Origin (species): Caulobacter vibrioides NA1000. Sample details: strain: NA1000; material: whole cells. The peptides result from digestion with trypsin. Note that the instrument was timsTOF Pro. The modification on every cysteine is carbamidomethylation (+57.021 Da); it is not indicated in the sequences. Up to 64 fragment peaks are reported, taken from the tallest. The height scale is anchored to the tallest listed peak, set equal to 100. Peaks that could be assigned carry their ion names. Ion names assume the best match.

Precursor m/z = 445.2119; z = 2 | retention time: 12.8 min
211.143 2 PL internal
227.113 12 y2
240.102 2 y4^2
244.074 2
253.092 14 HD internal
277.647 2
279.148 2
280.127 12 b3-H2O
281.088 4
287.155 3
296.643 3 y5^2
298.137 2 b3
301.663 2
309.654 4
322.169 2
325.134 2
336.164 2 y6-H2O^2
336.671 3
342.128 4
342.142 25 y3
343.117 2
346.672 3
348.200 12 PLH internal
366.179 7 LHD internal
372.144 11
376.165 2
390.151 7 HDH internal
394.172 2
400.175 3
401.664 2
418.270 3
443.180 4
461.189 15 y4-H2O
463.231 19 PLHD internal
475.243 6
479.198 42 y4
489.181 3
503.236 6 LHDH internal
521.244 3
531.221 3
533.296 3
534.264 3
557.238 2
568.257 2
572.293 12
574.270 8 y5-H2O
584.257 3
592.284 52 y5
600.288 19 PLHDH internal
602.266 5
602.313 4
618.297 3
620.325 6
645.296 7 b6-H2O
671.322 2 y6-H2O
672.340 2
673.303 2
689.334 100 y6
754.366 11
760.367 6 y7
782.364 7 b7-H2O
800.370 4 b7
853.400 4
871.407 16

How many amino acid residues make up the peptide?
It has 8 residues.

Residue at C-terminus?
A, that is, alanine.

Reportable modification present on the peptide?
None to report.

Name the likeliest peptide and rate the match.
EAPLHDHA - secure, 99%

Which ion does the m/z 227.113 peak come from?
The identity of the m/z 227.113 peak is y2: the last 2 residues (HA), charge 1+.